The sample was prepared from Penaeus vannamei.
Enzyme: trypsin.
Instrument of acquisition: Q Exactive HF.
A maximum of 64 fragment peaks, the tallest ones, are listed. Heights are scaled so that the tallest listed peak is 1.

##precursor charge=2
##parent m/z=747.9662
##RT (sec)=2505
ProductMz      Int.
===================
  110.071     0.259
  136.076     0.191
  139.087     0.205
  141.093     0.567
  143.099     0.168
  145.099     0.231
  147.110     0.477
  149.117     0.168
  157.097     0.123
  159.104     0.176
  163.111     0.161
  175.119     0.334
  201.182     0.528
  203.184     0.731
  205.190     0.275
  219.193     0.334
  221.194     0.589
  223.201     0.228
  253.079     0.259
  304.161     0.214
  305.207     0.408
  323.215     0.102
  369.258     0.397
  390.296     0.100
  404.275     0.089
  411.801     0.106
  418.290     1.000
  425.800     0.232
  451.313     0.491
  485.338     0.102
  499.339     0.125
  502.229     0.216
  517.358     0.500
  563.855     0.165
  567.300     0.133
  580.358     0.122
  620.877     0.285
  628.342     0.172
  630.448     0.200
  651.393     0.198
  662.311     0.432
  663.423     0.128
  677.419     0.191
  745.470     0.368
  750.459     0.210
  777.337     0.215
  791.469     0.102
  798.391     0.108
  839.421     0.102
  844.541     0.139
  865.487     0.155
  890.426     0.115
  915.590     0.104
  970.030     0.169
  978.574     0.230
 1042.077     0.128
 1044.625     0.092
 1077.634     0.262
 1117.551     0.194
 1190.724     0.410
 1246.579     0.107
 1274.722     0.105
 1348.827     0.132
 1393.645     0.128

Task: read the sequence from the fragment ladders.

The neutral mass is 1493.918 Da for the 2+ precursor at m/z 747.9662.

Start at 19.018 (water plus a proton) and follow the y series from the C-terminus:
y1 451.313: +432.295 = K(+304.21)
y2 580.358: +129.045 = E
y3 651.393: +71.035 = A
y4 750.459: +99.066 = V
y5 865.487: +115.028 = D
y6 978.574: +113.087 = L/I
y7 1077.634: +99.060 = V
Spacing between the final y ion and MH+: 417.29 = L/I with the terminal +304.21

b ladder from the N-terminus, baseline proton = 1.007:
b1 418.290: +417.283 = L/I with the terminal +304.21
b2 517.358: +99.068 = V
b3 630.448: +113.090 = L/I
b4 745.470: +115.022 = D
b5 844.541: +99.071 = V
b6 915.590: +71.049 = A
b7 1044.625: +129.035 = E
The gap from the last b ion to the whole peptide (MH+, less water) is 432.29, which corresponds to K(+304.21)

matched_peptide = [iTRAQ8plex]-LVIDVAEK[iTRAQ8plex]; calculated_mass = 1493.928 Da. These steps cannot tell L from I.

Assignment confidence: almost certain
Annotated peaks:
ion	m/z
y1	451.313
y2	580.358
y3	651.393
y4	750.459
y5	865.487
y6	978.574
y7	1077.634
b1	418.290
b2	517.358
b3	630.448
b4	745.470
b5	844.541
b6	915.590
b7	1044.625
a1	390.296